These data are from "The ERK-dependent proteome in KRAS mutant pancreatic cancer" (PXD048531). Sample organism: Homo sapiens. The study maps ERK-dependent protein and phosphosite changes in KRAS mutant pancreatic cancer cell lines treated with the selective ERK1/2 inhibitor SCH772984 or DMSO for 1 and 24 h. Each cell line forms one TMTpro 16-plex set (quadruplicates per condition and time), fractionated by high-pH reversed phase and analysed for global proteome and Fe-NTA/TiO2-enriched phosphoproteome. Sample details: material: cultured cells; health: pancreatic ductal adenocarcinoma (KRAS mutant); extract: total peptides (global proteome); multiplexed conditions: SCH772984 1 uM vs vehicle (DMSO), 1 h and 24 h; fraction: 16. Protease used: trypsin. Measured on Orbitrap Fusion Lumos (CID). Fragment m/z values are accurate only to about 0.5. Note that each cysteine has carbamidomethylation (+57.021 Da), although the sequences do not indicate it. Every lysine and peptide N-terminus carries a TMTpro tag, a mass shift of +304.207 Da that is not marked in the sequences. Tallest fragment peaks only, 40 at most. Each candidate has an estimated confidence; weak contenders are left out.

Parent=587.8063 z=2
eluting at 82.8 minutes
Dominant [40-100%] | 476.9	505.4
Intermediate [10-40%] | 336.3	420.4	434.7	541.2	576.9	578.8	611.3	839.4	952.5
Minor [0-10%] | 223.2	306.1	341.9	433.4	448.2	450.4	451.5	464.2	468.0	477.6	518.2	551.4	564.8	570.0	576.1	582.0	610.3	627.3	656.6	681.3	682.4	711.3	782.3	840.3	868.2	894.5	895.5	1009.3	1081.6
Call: QDYQLGF
P(correct): 99%
Mods: only the fixed ones
Formula: C48[13C]7H80N10[15N]2O16
Monoisotopic mass: 1173.5991 Da
Error: -0.9 ppm
Intensity explained: 26%
Bonds covered: 5 of 6
Protein: Aminoacyl tRNA synthase complex-interacting multifunctional protein 2 (AIMP2, Q13155)
Location: 179-185
Species: Homo sapiens
Measured neutral mass: 1173.598 Da
Termini: one end was not made by the enzyme
Explained peaks: y2+ 223.2 | y3+ 336.3 | y4+ 464.2 | b1+ 433.4 | b3+ 711.3 | b4+ 839.4 | b5+ 952.5 | b6+ 1009.3 | y5-NH3+ 610.3 | precursor-H2O++ 578.8 | b4+ isotope 840.3